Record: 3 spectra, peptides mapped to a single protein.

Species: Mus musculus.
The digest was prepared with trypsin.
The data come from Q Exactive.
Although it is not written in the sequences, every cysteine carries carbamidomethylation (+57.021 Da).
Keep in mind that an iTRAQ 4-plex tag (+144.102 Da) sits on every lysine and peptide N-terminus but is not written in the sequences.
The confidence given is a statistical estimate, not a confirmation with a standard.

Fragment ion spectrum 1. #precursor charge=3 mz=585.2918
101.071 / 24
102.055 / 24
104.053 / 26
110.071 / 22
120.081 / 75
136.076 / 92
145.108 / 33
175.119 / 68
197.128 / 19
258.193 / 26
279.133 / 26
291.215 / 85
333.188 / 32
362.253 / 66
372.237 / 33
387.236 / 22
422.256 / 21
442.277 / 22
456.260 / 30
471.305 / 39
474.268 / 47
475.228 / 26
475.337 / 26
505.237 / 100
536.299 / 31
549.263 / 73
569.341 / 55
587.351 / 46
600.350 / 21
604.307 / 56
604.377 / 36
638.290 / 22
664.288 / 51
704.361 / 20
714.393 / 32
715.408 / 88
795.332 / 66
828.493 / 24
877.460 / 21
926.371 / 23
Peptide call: IESIQLMMDSETGR
Chance of being right: 0.99
Runners-up: none found
Assigned peaks:
mz,ion
715.408,b_5
549.263,y_5
175.119,y_1
795.332,y_7
569.341,b_4-18
664.288,y_6
474.268,b_3
587.351,b_4
145.108,cleaved tag
333.188,y_3
456.260,b_3-18
104.053,immonium M
258.193,b_1
828.493,b_6
101.071,immonium Q
102.055,immonium E
926.371,y_8
387.236,b_2

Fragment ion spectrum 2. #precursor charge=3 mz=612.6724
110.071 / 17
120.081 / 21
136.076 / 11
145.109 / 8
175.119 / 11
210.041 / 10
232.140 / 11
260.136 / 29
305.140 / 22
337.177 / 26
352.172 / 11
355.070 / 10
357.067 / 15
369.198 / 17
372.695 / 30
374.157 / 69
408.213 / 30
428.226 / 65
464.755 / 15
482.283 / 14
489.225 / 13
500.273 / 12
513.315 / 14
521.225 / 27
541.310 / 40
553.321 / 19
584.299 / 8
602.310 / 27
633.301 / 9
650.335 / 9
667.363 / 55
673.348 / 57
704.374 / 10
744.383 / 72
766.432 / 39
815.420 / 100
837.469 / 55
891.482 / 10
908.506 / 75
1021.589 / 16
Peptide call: CPSIAAAIAAVNALHGR
Chance of being right: 0.99
Runners-up: none found
Assigned peaks:
mz,ion
815.420,b_7
908.506,y_9
744.383,b_6
673.348,b_5
667.363,y_6
837.469,y_8
766.432,y_7
602.310,b_4
305.140,b_1
553.321,y_5
110.071,immonium H
369.198,y_3
1021.589,y_10
482.283,y_4
489.225,b_3
175.119,y_1
352.172,y_3-17
232.140,y_2
891.482,y_9-17
650.335,y_6-17
584.299,b_4-18
145.109,cleaved tag

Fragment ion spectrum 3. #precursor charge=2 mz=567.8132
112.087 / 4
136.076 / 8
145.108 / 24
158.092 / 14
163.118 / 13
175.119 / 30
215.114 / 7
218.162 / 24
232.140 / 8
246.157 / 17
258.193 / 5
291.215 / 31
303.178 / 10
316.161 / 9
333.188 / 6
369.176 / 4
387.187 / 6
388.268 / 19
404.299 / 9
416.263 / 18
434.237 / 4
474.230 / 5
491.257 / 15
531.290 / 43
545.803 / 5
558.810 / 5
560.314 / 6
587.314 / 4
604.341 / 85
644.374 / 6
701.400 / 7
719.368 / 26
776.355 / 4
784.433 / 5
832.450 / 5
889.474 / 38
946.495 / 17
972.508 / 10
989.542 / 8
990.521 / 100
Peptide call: TGIDLGTTGR
Chance of being right: 0.99
Runners-up: none found
Assigned peaks:
mz,ion
604.341,y_6
531.290,b_4
889.474,y_9
175.119,y_1
719.368,y_7
218.162,a_1
145.108,cleaved tag
388.268,a_3
416.263,b_3
246.157,b_1
491.257,y_5
158.092,y_1-17
303.178,b_2
316.161,y_3-17
232.140,y_2
215.114,y_2-17
701.400,b_6
387.187,internal DLGT
644.374,b_5
333.188,y_3
832.450,y_8
474.230,y_5-17
558.810,p-18^2
784.433,b_7-18
434.237,y_4
112.087,immonium R-17
587.314,y_6-17

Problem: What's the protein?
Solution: RNA-binding protein 39 (Rbm39, Q8VH51).

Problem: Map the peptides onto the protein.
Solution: IESIQLMMDSETGR (276-289), TGIDLGTTGR (347-356), CPSIAAAIAAVNALHGR (478-494).

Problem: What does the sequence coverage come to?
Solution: The covered part amounts to 41 of 530 residues (8%).